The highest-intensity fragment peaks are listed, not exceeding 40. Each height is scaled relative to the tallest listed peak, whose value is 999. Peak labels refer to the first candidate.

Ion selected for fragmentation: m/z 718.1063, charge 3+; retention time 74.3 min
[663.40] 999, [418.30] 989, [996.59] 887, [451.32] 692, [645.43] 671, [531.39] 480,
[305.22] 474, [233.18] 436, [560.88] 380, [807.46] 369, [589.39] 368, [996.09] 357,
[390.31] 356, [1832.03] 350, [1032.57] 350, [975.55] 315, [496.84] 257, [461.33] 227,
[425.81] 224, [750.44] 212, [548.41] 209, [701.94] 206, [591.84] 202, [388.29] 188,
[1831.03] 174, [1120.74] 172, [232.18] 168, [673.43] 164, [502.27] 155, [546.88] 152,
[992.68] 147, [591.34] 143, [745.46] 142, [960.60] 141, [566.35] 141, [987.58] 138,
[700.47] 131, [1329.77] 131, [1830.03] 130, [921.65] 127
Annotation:
y1+ +K(tmtpro): 451.32
y2+ +D: 566.35
y3+ +P: 663.40
y4+ +S: 750.44
y5+ +G: 807.46
y7+ +PA: 975.55
y8+ +G: 1032.57
b1+ +(tmtpro)-L: 418.30
b2++ +K(tmtpro): 425.81
b3+ +A: 921.65
b3++: 461.33
b4+ +A: 992.68
b4++: 496.84
b5+ +Q: 1120.74
b5++: 560.88
b6++ +G: 589.39
b8++ +PA: 673.43
b9++ +G: 701.94
b10++ +S: 745.46
a1+: 390.31
intact tag: 305.22
Rank 1: (tmtpro)-LK(tmtpro)AAQGPAGSPDK(tmtpro)
Probability correct: 99%
Molecular formula: C77[13C]21H165N19[15N]6O27
Error: +6.4 ppm
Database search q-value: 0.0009
Source protein: SRC kinase signaling inhibitor 1 (Srcin1, Q9QWI6)
Location: 1176-1188
Precursor neutral mass: 2151.297 Da
Stretches of unproven order: P7-A8

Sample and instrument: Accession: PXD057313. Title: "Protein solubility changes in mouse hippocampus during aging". Biological source: Mus musculus. Digestion: trypsin. Spectra were acquired by HCD fragmentation; the instrument was Orbitrap Exploris 480.